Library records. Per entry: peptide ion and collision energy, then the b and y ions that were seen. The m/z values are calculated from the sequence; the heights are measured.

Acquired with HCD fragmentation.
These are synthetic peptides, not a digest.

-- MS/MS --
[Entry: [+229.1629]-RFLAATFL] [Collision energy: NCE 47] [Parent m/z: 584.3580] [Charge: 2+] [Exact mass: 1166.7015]
Peak mz abundance Ion
1 132.102 0.470 y1
2 279.170 0.580 y2
3 359.234 1.000 b4^2
4 386.271 0.950 b1
5 394.753 0.520 b5^2
6 445.276 0.190 b6^2
7 533.340 0.290 b2
8 646.424 0.540 b3
9 717.461 0.830 b4
10 788.498 0.500 b5

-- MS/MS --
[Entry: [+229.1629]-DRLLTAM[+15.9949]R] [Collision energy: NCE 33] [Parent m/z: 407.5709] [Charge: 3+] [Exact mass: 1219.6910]
Peak mz abundance Ion
1 175.119 0.671 y1
2 247.623 0.038 y4^2
3 251.153 1.000 b2^2
4 307.695 0.127 b3^2
5 322.154 0.025 y2
6 345.197 0.430 b1
7 364.237 0.139 b4^2
8 393.191 0.127 y3
9 414.761 0.342 b5^2
10 438.758 0.089 y7^2
11 450.279 0.924 b6^2
12 494.239 0.253 y4
13 501.298 0.848 b2
14 523.797 0.152 b7^2
15 607.323 0.051 y5
16 828.514 0.013 b5
17 899.551 0.025 b6

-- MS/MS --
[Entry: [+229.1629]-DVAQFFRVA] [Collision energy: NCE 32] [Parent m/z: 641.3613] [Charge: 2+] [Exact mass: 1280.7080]
Peak mz abundance Ion
1 189.123 0.080 y2
2 345.197 0.260 b1
3 444.266 0.180 b2
4 492.293 0.040 y4
5 515.303 0.200 b3
6 547.303 1.000 b7^2
7 596.837 0.210 b8^2
8 639.361 0.100 y5
9 643.361 0.510 b4
10 767.420 0.140 y6
11 790.430 0.460 b5
12 838.457 0.280 y7
13 937.525 0.630 y8

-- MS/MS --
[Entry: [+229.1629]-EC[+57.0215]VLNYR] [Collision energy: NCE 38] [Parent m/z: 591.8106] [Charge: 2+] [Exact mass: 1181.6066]
Peak mz abundance Ion
1 175.119 1.000 y1
2 338.182 0.140 y2
3 359.213 0.360 b1
4 452.225 0.120 y3
5 519.243 0.570 b2
6 565.309 0.150 y4
7 618.312 0.870 b3
8 664.378 0.120 y5
9 731.396 0.500 b4
10 824.408 0.310 y6
11 845.439 0.530 b5
12 1008.502 0.140 b6

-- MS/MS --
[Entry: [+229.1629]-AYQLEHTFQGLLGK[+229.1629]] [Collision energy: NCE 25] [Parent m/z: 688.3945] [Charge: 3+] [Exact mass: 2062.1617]
Peak mz abundance Ion
1 376.276 0.550 y1
2 433.297 0.960 y2
3 486.261 0.360 b6^2
4 536.785 0.630 b7^2
5 546.381 0.760 y3
6 610.319 0.420 b8^2
7 615.364 0.130 y9^2
8 674.348 1.000 b9^2
9 679.885 0.270 y10^2
10 702.859 0.490 b10^2
11 716.487 0.750 y5
12 759.401 0.820 b11^2
13 815.943 0.660 b12^2
14 834.456 0.350 b5
15 991.614 0.280 y7
16 1092.661 0.220 y8

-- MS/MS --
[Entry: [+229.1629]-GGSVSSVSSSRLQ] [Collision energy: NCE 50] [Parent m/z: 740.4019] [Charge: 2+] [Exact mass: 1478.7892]
Peak mz abundance Ion
1 147.076 0.670 y1
2 260.160 0.200 y2
3 287.192 0.290 b1
4 344.213 0.280 b2
5 416.262 0.070 y3
6 431.245 1.000 b3
7 530.314 0.510 b4
8 617.346 0.520 b5
9 704.378 0.460 b6
10 776.426 0.050 y7
11 803.446 0.080 b7
12 863.458 0.020 y8
13 890.478 0.050 b8
14 950.490 0.020 y9
15 977.510 0.010 b9
16 1064.542 0.030 b10